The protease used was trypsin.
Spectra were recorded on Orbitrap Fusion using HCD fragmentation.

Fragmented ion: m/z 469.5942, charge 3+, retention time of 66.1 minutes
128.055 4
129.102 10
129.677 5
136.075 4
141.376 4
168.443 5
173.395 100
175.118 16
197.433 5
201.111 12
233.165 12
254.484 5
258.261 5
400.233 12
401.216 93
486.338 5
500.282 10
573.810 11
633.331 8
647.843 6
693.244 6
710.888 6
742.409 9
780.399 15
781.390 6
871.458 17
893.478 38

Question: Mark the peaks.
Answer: y1 = 175.118; y3^2+ = 201.111; a2 = 233.165; y3 = 401.216; y8^2+ = 500.282; y9^2+ = 573.810; y6 = 742.409; b6 = 780.399; y7 = 871.458; b7 = 893.478

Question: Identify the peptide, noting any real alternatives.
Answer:
1) LFFKEDLIPER, near certain, 99%

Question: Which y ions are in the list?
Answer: y1, y3, y6, y7, y8 and y9.